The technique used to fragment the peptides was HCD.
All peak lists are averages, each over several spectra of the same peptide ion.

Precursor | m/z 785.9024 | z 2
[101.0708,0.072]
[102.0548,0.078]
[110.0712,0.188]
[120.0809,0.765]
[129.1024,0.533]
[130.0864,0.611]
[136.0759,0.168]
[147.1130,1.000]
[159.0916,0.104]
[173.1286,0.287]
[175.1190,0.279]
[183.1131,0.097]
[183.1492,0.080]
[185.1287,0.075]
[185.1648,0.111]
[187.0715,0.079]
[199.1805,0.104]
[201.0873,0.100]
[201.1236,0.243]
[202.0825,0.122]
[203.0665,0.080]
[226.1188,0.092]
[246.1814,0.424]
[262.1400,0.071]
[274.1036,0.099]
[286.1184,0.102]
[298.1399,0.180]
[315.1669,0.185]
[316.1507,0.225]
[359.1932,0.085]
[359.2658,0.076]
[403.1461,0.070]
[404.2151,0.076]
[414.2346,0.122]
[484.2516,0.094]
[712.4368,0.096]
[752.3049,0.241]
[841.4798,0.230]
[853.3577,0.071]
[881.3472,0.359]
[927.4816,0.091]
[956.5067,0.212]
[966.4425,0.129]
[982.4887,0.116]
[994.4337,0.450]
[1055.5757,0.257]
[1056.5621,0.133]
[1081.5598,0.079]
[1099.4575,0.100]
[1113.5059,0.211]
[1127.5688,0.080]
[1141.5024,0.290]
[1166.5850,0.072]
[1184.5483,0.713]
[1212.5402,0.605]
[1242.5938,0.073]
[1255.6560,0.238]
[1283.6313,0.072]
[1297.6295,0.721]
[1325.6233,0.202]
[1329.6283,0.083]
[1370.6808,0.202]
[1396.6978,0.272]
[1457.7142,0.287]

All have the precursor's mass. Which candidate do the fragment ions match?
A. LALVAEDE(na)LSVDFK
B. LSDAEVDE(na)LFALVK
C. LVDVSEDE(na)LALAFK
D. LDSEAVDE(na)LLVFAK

The answer is B. How many b and y ions does each candidate match? 3 for A, 16 for B, 2 for C and 9 for D.

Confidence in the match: 99%
Assignments: 102.0548 (immonium E); 120.0809 (immonium F); 129.1024 (y1-H2O); 130.0864 (y1-NH3); 147.1130 (y1); 173.1286 (a2); 183.1131 (b2-H2O); 185.1287 (int. AL); 187.0715 (int. DA); 201.0873 (int. AE); 201.1236 (b2); 203.0665 (int. SD); 246.1814 (y2); 274.1036 (int. SDA); 298.1399 (b3-H2O); 316.1507 (b3); 359.2658 (y3); 403.1461 (int. SDAE); 841.4798 (y7); 853.3577 (a8); 881.3472 (b8); 956.5067 (y8); 966.4425 (a9); 994.4337 (b9); 1055.5757 (y9); 1056.5621 (y9 iso1); 1113.5059 (a10); 1141.5024 (b10); 1184.5483 (a11); 1212.5402 (b11); 1255.6560 (y11); 1297.6295 (a12); 1325.6233 (b12); 1370.6808 (y12); 1457.7142 (y13)